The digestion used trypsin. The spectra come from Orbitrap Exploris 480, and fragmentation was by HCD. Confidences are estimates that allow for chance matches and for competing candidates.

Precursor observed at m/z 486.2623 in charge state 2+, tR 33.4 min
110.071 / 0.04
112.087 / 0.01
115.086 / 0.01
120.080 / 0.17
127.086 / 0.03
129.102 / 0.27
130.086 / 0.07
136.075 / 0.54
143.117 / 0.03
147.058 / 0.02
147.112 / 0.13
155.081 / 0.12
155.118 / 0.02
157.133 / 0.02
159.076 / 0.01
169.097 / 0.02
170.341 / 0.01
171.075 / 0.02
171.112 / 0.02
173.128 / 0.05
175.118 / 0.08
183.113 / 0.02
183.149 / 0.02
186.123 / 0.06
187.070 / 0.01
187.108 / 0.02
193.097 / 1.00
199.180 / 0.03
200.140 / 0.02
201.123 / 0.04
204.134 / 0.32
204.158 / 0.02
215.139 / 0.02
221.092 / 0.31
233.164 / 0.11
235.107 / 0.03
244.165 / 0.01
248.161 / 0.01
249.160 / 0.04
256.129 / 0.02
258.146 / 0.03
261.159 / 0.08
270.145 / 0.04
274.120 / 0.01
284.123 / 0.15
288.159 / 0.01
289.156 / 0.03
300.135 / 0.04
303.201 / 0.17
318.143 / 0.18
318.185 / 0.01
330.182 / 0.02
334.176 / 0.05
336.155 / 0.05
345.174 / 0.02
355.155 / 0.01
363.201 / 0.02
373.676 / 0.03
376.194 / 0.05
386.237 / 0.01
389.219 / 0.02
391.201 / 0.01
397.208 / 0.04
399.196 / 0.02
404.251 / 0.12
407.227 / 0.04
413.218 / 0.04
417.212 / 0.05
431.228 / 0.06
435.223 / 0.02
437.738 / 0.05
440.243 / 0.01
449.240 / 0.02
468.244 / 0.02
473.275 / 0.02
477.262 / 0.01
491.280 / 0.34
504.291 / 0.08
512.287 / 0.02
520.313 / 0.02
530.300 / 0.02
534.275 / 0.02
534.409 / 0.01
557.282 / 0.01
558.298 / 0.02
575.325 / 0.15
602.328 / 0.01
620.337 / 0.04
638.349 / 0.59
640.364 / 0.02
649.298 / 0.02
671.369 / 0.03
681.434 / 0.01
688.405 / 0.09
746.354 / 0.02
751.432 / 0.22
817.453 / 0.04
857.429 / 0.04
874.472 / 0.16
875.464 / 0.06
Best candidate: GYIFSTVGK
Chance of being right: 0.99
Could also be: none in contention
Elemental formula: C46H70N10O13
Precursor mass error: -2.4 ppm
Bonds covered: 7 of 8
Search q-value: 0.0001
Neutral mass: 970.510 Da
Residues whose order the peaks leave open: G1-Y2
Ions assigned: 147.112 -> y1, 204.134 -> y2, 303.201 -> y3, 404.251 -> y4, 491.280 -> y5, 638.349 -> y6, 751.432 -> y7, 221.092 -> b2, 334.176 -> b3, 129.102 -> y1-H2O, 130.086 -> y1-NH3, 186.123 -> y2-H2O, 187.108 -> y2-NH3, 386.237 -> y4-H2O, 473.275 -> y5-H2O, 620.337 -> y6-H2O, 449.240 -> y8-NH3 2+, 193.097 -> a2, 477.262 -> p-H2O 2+, 173.128 -> int(TV-CO), 183.113 -> int(TV-H2O), 201.123 -> int(TV), 233.164 -> int(IF-CO), 235.107 -> int(FS), 258.146 -> int(TVG), 261.159 -> int(IF), 318.143 -> int(FST-H2O), 336.155 -> int(FST), 345.174 -> int(STVG), 435.223 -> int(FSTV), 120.080 -> immonium F, 136.075 -> immonium Y